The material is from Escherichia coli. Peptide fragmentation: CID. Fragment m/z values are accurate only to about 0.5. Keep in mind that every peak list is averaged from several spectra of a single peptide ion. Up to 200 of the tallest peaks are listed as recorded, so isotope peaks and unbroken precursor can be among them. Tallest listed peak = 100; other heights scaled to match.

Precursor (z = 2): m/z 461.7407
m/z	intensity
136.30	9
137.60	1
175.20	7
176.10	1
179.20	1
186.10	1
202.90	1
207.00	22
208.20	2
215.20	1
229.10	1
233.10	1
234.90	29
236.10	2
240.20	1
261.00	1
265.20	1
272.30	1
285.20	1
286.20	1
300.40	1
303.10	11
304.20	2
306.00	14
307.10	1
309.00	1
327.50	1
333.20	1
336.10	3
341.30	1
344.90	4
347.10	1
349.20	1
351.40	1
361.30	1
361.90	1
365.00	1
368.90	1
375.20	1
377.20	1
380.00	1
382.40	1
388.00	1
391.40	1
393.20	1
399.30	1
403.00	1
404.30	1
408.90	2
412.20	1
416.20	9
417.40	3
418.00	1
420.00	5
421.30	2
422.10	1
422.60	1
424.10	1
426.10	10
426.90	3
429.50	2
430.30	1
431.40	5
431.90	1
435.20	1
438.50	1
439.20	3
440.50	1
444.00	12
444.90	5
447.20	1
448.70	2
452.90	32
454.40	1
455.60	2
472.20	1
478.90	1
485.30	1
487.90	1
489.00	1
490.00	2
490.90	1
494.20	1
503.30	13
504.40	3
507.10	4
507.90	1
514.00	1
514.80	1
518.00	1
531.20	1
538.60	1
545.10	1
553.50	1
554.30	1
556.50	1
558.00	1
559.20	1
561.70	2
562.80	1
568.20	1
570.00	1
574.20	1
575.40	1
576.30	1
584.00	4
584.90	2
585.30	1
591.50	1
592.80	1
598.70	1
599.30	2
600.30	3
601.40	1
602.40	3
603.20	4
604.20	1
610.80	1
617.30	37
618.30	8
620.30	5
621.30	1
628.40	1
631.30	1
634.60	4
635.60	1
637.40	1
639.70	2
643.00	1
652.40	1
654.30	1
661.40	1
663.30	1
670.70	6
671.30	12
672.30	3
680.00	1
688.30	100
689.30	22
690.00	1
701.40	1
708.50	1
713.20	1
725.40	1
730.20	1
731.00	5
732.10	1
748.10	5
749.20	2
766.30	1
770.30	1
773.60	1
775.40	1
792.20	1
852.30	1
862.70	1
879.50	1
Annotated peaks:
ion	m/z
imm Y	136.30
y1	175.20
a2	207.00
b2	234.90
y2	303.10
b3	306.00
y3	416.20
y3 iso1	417.40
b4	420.00
y7++	426.10
precursor-H2O++	452.90
y4	503.30
y4 iso1	504.40
b5	507.10
y5-NH3	600.30
y5-NH3 iso1	601.40
b6-H2O	602.40
b6-NH3	603.20
b6-NH3 iso1	604.20
y5	617.30
y5 iso1	618.30
b6	620.30
b6 iso1	621.30
y6-NH3	671.30
y6-NH3 iso1	672.30
y6	688.30
y6 iso1	689.30
b7	748.10
b7 iso1	749.20
Peptide: AYANSLQR
Assignment confidence: near certain
Cleavages seen: 7 of 7